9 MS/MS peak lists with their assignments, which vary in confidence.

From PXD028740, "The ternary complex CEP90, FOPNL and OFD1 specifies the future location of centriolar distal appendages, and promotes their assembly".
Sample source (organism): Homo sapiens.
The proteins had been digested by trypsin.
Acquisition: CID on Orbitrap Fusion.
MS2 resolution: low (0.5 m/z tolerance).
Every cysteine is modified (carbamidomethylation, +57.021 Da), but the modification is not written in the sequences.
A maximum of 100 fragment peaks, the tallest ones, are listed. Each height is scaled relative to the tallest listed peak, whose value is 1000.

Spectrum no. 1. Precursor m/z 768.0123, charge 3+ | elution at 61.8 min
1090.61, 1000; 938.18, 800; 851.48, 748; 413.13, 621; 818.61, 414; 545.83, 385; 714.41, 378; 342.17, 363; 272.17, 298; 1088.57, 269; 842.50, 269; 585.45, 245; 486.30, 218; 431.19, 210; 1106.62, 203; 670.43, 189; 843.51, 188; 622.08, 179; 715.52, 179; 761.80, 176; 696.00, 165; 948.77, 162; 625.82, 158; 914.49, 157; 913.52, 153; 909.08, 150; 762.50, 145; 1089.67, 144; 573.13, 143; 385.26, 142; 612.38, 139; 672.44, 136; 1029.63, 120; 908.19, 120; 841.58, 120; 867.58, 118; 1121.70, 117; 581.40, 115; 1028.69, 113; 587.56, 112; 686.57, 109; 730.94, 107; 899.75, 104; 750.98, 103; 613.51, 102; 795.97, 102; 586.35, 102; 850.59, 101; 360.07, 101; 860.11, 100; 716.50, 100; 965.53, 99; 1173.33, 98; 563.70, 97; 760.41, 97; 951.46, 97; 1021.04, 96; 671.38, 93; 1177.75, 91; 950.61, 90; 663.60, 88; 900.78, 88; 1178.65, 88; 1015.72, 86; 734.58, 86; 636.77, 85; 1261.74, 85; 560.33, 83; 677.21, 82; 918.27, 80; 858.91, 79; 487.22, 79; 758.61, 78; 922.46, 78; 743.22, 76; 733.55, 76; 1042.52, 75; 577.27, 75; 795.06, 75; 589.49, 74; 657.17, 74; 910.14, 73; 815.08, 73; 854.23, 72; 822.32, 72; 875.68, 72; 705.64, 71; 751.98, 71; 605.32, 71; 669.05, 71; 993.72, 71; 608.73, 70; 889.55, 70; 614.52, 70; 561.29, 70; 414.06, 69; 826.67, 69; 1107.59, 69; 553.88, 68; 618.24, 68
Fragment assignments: 272.17 y2 | 385.26 y3 | 486.30 y4 | 585.45 y5 | 714.41 y6 | 842.50 y7 | 913.52 y8 | 1042.52 y9 | 948.77 y17^2 | 1028.69 y18^2 | 587.56 b10^2 | 730.94 b13^2 | 795.06 b14^2 | 909.08 b16^2 | 487.22 y4 M+1 | 586.35 y5 M+1 | 715.52 y6 M+1 | 843.51 y7 M+1
Sequence: VFCPHCGEDASEAQEVTIPR (0.99)
Chemical formula: C96H148N28O34S2 | Matched intensity: 20% | Termini: one end was not made by the enzyme | Residues whose order the peaks leave open: V1-F2, P4-A10, P19-R20

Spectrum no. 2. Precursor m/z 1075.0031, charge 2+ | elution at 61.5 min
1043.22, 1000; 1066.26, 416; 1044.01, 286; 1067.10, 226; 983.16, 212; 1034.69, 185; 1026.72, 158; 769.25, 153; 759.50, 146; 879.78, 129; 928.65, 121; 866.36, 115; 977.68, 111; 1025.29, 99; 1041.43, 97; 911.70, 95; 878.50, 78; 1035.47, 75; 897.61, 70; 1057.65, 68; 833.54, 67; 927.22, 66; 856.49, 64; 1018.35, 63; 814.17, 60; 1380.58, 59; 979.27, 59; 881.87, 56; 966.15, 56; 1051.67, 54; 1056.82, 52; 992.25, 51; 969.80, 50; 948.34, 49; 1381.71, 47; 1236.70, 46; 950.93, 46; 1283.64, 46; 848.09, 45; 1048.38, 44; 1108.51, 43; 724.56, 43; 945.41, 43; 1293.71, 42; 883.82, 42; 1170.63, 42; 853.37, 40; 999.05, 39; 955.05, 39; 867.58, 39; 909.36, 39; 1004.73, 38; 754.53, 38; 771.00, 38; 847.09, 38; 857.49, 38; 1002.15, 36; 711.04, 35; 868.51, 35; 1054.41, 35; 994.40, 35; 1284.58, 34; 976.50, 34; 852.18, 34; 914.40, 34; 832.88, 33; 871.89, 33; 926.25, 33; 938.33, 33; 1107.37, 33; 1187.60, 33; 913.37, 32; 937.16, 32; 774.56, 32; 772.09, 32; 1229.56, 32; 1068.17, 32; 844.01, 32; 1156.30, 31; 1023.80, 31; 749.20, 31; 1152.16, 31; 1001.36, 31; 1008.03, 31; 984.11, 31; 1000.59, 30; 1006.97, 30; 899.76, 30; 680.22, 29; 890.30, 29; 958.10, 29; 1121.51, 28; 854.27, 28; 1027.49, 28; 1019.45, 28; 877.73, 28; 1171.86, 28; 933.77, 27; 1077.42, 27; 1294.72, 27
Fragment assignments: 680.22 y6 | 866.36 y8 | 1380.58 y13 | 759.50 y14^2 | 983.16 y18^2 | 769.25 b7 | 856.49 b8 | 913.37 b9 | 1170.63 b11 | 1283.64 b12 | 1025.29 b10-NH3 | 1066.26 p-H2O^2 | 857.49 b8 M+1 | 1284.58 b12 M+1 | 1381.71 y13 M+1
Sequence: LANGEFHSGEQLGETLGM[Oxidation]SR (0.98)
Chemical formula: C89H141N27O33S | Matched intensity: 22% | Termini: one end was not made by the enzyme | Residues whose order the peaks leave open: L1-A2, N3-F6, E10-Q11, G13-E14, T15-R20

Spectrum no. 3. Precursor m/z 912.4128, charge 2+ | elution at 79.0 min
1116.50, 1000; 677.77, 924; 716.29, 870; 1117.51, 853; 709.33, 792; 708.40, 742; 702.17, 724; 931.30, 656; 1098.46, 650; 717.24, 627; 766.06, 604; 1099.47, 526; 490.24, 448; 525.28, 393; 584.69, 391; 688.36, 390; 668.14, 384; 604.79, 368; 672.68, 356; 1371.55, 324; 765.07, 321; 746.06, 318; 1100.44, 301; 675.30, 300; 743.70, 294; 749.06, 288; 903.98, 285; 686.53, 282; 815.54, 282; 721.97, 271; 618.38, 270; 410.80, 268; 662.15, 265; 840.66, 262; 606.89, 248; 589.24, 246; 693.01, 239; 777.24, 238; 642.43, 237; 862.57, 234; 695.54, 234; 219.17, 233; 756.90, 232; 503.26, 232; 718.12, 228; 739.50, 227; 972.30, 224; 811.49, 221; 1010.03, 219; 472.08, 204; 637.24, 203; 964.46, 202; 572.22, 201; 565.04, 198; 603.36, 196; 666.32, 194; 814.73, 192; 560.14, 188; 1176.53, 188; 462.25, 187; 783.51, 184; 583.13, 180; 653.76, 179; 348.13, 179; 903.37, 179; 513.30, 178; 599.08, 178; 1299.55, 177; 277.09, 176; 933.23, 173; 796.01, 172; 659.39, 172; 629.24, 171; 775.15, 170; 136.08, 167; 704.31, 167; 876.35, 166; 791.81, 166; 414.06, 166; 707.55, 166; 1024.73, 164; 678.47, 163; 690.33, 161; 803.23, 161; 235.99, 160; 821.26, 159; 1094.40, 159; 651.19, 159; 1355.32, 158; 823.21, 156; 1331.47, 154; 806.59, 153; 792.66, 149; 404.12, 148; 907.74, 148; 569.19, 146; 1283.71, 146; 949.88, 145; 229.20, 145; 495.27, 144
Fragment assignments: 219.17 y2 | 708.40 y7 | 964.46 y10 | 1299.55 y13 | 525.28 b6 | 688.36 b7 | 803.23 b8 | 931.30 b10 | 1116.50 b12 | 1371.55 b15 | 690.33 y7-H2O | 1098.46 b12-H2O | 136.08 imm. Y | 1099.47 b12-H2O M+1 | 1117.51 b12 M+1
Sequence: GQPGNAYDGAGQPSAAYLS (0.65) / anything else (0.35)

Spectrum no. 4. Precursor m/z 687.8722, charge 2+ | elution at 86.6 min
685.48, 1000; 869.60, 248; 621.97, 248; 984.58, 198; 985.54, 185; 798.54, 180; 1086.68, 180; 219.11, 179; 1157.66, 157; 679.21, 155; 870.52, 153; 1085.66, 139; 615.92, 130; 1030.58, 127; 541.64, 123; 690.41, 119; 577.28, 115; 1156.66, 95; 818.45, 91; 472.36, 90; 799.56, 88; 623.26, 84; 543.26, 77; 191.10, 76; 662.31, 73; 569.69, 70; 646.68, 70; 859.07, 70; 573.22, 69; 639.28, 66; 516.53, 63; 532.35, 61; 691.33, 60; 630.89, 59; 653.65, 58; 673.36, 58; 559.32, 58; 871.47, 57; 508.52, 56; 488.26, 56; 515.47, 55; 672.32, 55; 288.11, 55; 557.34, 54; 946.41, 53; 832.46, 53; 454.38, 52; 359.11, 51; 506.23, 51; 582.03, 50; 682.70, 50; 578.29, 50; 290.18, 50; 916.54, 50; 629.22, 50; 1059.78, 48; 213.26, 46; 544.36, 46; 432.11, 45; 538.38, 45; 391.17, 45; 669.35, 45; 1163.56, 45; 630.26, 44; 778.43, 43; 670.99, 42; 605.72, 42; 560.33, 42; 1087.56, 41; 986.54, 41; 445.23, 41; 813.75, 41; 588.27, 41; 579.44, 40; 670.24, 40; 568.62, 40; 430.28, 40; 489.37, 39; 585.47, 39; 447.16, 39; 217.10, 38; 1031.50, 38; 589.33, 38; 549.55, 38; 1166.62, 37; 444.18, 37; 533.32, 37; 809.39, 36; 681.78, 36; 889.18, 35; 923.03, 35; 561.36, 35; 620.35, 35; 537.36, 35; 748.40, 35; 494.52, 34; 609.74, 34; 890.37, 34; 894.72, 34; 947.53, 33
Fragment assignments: 685.48 y6 | 798.54 y7 | 869.60 y8 | 984.58 y9 | 1085.66 y10 | 1156.66 y11 | 219.11 b2 | 290.18 b3 | 391.17 b4 | 506.23 b5 | 577.28 b6 | 690.41 b7 | 488.26 b5-H2O | 559.32 b6-H2O | 672.32 b7-H2O | 191.10 a2 | 679.21 p-H2O^2 | 578.29 b6 M+1 | 691.33 b7 M+1 | 799.56 y7 M+1 | 870.52 y8 M+1
Sequence: FAATDAIPSNVLR (0.99)
Chemical formula: C61H99N17O19 | Matched intensity: 41% | Termini: one end was not made by the enzyme | Residues whose order the peaks leave open: F1-A2, P8-R13

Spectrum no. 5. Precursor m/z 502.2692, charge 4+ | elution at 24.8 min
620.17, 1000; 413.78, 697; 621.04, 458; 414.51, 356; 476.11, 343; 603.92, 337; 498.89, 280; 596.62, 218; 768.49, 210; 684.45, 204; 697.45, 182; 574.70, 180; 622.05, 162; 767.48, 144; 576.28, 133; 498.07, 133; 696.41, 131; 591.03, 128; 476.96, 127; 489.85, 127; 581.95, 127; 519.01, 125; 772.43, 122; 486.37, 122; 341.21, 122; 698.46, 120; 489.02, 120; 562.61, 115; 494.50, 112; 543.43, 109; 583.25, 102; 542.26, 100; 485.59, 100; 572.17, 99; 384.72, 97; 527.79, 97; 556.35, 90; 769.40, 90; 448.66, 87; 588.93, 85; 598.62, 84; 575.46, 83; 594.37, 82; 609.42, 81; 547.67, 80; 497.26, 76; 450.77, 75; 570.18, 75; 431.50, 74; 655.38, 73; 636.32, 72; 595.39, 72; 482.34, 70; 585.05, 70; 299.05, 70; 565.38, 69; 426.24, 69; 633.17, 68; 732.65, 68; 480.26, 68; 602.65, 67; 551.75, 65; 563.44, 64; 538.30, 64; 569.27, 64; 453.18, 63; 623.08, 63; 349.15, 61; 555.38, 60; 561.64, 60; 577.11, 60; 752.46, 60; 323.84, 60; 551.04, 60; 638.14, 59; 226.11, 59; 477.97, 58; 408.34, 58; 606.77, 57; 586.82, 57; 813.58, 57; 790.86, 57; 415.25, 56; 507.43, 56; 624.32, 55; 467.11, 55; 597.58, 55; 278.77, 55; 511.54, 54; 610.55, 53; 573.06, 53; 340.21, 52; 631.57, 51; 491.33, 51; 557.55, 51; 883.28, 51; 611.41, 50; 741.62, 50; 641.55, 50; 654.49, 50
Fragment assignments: 341.21 y3 | 556.35 y5 | 772.43 y7 | 572.17 y10^2 | 620.17 y11^2 | 684.45 y13^2 | 542.26 b5 | 696.41 b7 | 767.48 b8
Sequence: LKGQDPGAPQ[Deamidated]LQSESKPPK (0.40) / LKGQ[Deamidated]DPGAPQLQSESKPPK (0.40) / anything else (0.20)

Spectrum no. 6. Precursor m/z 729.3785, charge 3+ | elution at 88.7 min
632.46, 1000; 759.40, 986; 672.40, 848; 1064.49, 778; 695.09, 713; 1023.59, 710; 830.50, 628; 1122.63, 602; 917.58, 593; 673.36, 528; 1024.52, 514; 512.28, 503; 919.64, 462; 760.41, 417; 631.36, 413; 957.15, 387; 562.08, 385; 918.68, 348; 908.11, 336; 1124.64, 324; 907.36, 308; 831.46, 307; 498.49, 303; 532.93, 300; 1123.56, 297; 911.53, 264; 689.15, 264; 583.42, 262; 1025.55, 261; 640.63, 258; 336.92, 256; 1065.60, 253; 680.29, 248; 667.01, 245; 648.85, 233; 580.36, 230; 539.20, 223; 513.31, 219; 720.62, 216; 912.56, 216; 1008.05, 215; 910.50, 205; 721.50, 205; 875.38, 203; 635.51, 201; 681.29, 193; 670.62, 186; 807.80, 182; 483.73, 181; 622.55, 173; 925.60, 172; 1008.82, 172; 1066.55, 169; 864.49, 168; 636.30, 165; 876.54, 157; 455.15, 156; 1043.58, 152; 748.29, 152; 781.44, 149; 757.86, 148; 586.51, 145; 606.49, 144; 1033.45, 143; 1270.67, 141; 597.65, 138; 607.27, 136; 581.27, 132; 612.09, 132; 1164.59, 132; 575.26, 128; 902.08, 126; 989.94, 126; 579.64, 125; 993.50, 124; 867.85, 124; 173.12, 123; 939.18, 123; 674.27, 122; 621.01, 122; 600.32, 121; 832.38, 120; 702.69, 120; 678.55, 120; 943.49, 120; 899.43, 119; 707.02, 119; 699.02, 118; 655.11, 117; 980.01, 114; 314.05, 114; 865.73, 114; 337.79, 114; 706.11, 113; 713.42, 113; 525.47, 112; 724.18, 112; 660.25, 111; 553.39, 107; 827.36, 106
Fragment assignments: 575.26 y5 | 672.40 y6 | 759.40 y7 | 830.50 y8 | 917.58 y9 | 1064.49 y10 | 532.93 y10^2 | 580.36 b5 | 910.50 b8 | 1023.59 b9 | 512.28 b9^2 | 1122.63 b10 | 562.08 b10^2 | 635.51 b11^2 | 757.86 b14^2 | 899.43 b17^2 or y9-H2O | 831.46 y8 M+1 | 918.68 y9 M+1 | 1024.52 b9 M+1 | 1065.60 y10 M+1 | 1123.56 b10 M+1
Sequence: VVFHPSQDLVFSASPDATIR (0.99)
Chemical formula: C99H152N26O30 | Matched intensity: 36% | Termini: one end was not made by the enzyme | Residues whose order the peaks leave open: V1-P5, S6-D8, D16-R20

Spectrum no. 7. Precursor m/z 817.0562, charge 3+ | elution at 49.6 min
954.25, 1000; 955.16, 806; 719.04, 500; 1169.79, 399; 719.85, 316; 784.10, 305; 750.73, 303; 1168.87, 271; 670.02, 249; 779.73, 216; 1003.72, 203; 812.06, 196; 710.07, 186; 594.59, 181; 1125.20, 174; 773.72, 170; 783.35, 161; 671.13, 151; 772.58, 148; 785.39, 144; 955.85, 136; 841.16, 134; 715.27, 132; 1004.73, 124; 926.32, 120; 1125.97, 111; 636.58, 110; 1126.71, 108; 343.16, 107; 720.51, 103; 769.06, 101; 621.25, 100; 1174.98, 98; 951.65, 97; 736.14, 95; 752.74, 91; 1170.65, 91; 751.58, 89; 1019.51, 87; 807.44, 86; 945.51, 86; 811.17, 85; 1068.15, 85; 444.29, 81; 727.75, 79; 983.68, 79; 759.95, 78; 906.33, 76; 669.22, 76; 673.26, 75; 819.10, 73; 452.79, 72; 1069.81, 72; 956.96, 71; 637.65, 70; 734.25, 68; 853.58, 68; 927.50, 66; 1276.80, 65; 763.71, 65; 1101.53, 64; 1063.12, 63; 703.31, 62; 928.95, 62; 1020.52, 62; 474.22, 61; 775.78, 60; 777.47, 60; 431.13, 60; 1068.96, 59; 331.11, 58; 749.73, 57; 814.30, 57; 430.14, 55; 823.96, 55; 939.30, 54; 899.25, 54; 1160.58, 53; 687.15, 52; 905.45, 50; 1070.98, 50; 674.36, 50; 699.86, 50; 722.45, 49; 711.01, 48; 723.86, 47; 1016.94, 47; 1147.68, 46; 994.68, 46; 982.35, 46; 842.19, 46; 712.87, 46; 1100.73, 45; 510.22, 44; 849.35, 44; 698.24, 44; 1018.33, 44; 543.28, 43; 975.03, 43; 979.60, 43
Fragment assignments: 703.31 y5 | 594.59 y10^2 | 772.58 y13^2 | 841.16 y14^2 | 905.45 y15^2 | 954.25 y16^2 | 636.58 y16^3 | 1068.15 y18^2 | 1125.20 y19^2 | 750.73 y19^3 | 1168.87 y20^2 | 779.73 y20^3 | 444.29 b4 | 543.28 b5 | 906.33 b8 | 1003.72 y17^2 or y8 | 811.17 p-H2O^3
Sequence: ISNEVPEHPCVSPVSNHVYER (0.99)
Chemical formula: C105H161N31O35S | Matched intensity: 27% | Termini: one end was not made by the enzyme | Residues whose order the peaks leave open: P9-V11, S12-N16, H17-R21

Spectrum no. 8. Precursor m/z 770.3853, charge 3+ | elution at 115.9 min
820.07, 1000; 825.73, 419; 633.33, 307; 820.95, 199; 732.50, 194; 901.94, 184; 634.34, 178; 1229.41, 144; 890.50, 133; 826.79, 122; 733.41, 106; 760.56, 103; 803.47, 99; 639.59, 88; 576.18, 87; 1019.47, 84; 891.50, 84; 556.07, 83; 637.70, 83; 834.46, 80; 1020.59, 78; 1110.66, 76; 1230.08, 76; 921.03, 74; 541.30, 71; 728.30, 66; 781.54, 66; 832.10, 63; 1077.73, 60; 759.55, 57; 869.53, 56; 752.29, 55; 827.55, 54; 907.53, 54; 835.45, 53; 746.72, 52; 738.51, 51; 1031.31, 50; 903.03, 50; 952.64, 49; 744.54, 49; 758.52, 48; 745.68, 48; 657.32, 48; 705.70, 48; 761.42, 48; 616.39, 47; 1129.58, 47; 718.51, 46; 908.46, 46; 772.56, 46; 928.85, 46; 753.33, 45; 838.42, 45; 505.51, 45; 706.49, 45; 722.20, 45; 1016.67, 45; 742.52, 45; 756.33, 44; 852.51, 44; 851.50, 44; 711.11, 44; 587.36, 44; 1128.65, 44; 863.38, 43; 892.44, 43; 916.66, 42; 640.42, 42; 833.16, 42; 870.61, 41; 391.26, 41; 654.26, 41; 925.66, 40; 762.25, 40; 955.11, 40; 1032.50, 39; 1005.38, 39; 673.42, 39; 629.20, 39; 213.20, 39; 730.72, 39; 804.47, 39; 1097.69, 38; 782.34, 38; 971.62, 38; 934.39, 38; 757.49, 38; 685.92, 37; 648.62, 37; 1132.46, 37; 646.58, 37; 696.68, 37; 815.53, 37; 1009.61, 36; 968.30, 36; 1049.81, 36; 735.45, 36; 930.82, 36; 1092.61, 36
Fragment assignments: nothing assigned
Sequence: none found

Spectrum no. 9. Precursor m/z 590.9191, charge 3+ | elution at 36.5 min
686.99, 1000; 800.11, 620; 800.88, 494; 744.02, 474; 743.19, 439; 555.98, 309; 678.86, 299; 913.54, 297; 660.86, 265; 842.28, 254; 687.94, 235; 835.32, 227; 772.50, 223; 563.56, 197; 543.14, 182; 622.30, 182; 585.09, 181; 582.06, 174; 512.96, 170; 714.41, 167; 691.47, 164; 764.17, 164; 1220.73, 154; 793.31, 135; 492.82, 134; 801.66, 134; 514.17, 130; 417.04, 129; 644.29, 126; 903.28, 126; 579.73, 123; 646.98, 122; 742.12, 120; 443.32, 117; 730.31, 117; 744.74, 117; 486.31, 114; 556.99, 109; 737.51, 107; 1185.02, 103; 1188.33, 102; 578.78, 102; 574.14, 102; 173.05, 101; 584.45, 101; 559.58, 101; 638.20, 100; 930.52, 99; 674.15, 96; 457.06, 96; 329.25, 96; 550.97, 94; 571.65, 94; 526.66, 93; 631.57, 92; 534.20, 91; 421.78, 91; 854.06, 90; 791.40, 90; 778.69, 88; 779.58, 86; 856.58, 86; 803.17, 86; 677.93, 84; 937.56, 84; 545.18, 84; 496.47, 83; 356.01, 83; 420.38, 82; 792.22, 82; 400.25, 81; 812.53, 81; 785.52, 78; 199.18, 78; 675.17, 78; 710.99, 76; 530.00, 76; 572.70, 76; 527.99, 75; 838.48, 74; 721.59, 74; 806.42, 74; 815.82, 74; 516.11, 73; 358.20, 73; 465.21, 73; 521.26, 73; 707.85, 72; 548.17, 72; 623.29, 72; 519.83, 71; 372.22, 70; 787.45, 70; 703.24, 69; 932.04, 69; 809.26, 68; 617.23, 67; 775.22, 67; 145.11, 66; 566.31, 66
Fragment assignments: 417.04 y3 | 674.15 y5 | 775.22 y6 | 457.06 y7^2 | 521.26 y8^2 | 578.78 y9^2 | 622.30 y10^2 | 686.99 y11^2 | 743.19 y12^2 | 800.11 y13^2 | 835.32 y14^2 | 173.05 b2 | 730.31 b7 | 145.11 a2 | 677.93 b12^2 or y11-H2O^2 | 585.09 p-H2O^3
Sequence: TALLESDEHTCPTCH (0.99)
Chemical formula: C71H111N21O28S2 | Matched intensity: 26% | Termini: one end was not made by the enzyme | Residues whose order the peaks leave open: C11-P12, T13-H15